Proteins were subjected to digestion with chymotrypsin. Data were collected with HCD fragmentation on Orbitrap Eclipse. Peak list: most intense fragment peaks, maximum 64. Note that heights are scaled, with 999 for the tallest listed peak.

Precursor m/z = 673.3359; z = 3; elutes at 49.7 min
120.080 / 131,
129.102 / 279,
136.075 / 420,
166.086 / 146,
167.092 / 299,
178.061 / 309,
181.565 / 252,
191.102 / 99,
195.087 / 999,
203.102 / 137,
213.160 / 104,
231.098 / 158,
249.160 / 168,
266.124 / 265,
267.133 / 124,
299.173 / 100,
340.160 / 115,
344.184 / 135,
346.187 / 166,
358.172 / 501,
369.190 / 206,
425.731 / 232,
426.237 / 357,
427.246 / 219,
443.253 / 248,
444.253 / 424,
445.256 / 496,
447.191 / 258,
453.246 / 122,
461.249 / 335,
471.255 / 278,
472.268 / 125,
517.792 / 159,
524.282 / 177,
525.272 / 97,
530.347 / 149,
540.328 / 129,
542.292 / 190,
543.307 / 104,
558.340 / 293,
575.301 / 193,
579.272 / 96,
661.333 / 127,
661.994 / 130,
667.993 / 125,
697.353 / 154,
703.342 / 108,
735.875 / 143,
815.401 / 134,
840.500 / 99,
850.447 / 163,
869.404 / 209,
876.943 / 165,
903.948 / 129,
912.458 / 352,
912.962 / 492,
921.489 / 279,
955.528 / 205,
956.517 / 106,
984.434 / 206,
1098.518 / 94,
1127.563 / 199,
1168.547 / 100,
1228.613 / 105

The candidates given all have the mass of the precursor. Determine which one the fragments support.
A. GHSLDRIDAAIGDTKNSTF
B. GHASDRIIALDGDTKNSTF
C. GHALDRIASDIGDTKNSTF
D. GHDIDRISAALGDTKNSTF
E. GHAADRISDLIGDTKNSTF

GHASDRIIALDGDTKNSTF (B).

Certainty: very high, 99%
Marked peaks: imm. F (120.080); y1 (166.086); a2 (167.092); b2 (195.087); b3 (266.124); y2 (267.133); b7++ (369.190); b8++ (425.731); b9++ (461.249); b10++ (517.792); b11++ (575.301); y5-NH3 (579.272); b13++ (661.333); y6 (697.353); b14-NH3++ (703.342); b8 (850.447); y8 (869.404); y16++ (876.943); y17-NH3++ (903.948); y17++ (912.458); y17++ 13C (912.962); b9 (921.489); y9 (984.434); y11 (1168.547)